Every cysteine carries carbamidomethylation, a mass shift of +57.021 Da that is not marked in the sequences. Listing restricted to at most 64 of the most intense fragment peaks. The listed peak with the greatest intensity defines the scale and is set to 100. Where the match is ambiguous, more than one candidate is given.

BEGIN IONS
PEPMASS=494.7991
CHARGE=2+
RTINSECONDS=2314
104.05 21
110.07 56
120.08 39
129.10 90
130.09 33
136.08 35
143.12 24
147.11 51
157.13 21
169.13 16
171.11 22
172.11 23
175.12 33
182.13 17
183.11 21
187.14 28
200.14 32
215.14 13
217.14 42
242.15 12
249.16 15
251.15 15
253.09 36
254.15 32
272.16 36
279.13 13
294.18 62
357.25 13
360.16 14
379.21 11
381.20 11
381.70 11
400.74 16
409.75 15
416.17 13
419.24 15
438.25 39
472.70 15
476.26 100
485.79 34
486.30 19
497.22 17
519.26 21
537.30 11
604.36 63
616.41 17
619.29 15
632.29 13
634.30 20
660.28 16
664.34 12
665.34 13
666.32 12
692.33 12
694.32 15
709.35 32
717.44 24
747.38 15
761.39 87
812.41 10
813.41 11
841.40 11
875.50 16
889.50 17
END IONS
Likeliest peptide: LGTLKGPFR
Assignment confidence: 99%
Calculated monoisotopic mass: 987.5866 Da
Mass error: -2.9 ppm
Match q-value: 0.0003
Source protein: Sodium- and chloride-dependent GABA transporter 2 (SLC6A13, Q9NSD5)
Location: 553-561
Taxon: Homo sapiens
Precursor neutral mass: 987.584 Da
Matched peaks:
- immonium F, 120.08
- a2, 143.12
- b2, 171.11
- y1, 175.12
- b3-H2O, 254.15
- b3, 272.16
- y7-H2O++, 400.74
- y7++, 409.75
- y3, 419.24
- y8++, 438.25
- y4, 476.26
- precursor-H2O++, 485.79
- y5, 604.36
- y6, 717.44
- y8, 875.50

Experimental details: Source species: Homo sapiens. Sample conditions: material: retinal pigment epithelium, organelle-enriched fraction; clinical group: early AMD (Minnesota Grading System stage 2). The peptides come from proteins digested with trypsin. The instrument in this experiment was Orbitrap Fusion Lumos.